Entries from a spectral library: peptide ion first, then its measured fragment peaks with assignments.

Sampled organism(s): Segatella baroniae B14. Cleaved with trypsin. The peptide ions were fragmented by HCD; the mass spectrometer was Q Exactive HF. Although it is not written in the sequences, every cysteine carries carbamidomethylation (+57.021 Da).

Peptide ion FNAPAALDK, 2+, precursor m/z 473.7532
70.0657 11 imm(P)
72.0813 18
84.0448 4
84.0813 11 imm(K-NH3)
86.0969 28 imm(L/I)
87.0558 5 imm(N)
120.0809 100 imm(F)
129.1023 16 y1-H2O
130.0863 9 y1-NH3
136.0757 5
147.1127 19 y1
169.0971 6 int. AP
173.1284 45
175.1190 4
201.1232 13 int. LD-CO
217.0973 18
229.1177 5 int. LD
230.1131 6
234.1232 7 a2
240.1339 14 int. APA
245.0921 16 b2-NH3
260.1965 7
262.1166 46 b2
288.1338 8
307.6786 10 y6 2+
311.1710 5 int. APAA
325.2230 5
333.1549 6 b3
333.2117 4
353.2185 6 int. PAAL
375.2230 10 y3
404.2507 7
446.2612 10 y4
468.2444 7 int. PAALD
517.3033 11 y5
614.3505 41 y6
685.3876 21 y7
746.4402 14
782.4043 5 y8-NH3
799.4316 6 y8
Certainty: 0.99

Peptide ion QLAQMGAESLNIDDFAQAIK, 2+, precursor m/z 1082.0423
196.1442 11
197.1286 19
200.1031 37 int. AQ
214.1551 30 a2
242.1495 26 b2
268.1646 11
295.1772 11 b3-H2O
296.1603 31 b3-NH3
313.1869 56 b3
331.2337 16 y3
371.1366 13
391.2341 14
423.2343 22 b4-H2O
424.2190 52 b4-NH3
441.2414 19 b4
442.2610 11
459.2924 20 y4
530.3306 28 y5
554.2735 11 b5-H2O
555.2610 33 b5-NH3
572.2882 14 b5
595.2546 11
612.2813 33 b6-NH3
677.3989 43 y6
683.3214 16 b7-NH3
792.4255 36 y7
907.4529 53 y8
1020.5395 29 y9
1073.0394 26 p-H2O 2+
1134.5797 68 y10
1247.6641 34 y11
1334.6964 77 y12
1445.7153 15 y13-H2O
1463.7378 51 y13
1534.7755 29 y14
1574.7783 12 y15-NH3
1591.7954 100 y15
1722.8402 46 y16
1833.8843 12 y17-NH3
1921.9309 12 y18
Certainty: 0.99

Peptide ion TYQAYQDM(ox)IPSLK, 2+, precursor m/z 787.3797
129.1021 7 y1-H2O
136.0755 29 imm(Y)
147.1127 8 y1
172.1078 6 int. QA-CO
199.1802 6
200.1026 9 int. QA
227.1745 7
237.1229 76 a2
260.1966 7 y2
265.1177 21 b2
292.1285 13 int. YQ
347.2284 8 y3
363.1652 9 int. YQA
374.2441 10
393.1761 22 b3
426.2721 7 y4-H2O
429.1614 12
431.2644 6
444.2809 100 y4
464.2131 14 b4
515.7799 11
557.3643 9 y5
589.2239 5
646.3208 16 y11-H2O 2+
704.4022 10 y6
755.4356 8
778.3730 6 p-H2O 2+
819.4268 20 y7
883.4886 6 y8-CH4SO
930.4613 9 y8-NH3
947.4865 18 y8
963.5314 6
1030.5513 57
1046.5500 15 y9-CH4SO
1110.5485 30 y9
1117.5867 17 y10-CH4SO
1181.5847 29 y10
1292.6224 6 y11-NH3
1309.6439 7 y11
1347.7201 6
Certainty: 0.99

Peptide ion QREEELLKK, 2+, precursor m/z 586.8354
84.0449 3 imm(E-H2O)
84.0814 51 imm(K-NH3)
86.0970 12 imm(L/I)
101.1078 4 imm(K)
129.1025 100 y1-H2O
129.1140 3 imm(R)
130.0865 19 y1-NH3
136.0760 7
147.1130 35 y1
175.1193 4
215.7223 4
242.1871 4 int. LK
246.1812 21
257.1981 3 y2-H2O
275.2083 16 y2
388.2941 3 y3
501.3743 4 y4
504.7798 3 b8-H2O 2+
522.7891 7
545.7827 4
554.2987 13
569.3215 4
577.8337 26 p-H2O 2+
578.3283 29 p-NH3 2+
672.2940 14 b5
757.3858 4 a6
767.3752 4 b6-H2O
785.3828 20 b6
816.4253 3
861.4072 3
862.4194 9
870.4689 13 a7
880.4484 11 b7-H2O
898.4641 41 b7
909.3993 3
925.3981 3
926.4126 10
979.4940 7
1026.5597 19 b8
1043.4946 3
Certainty: 0.99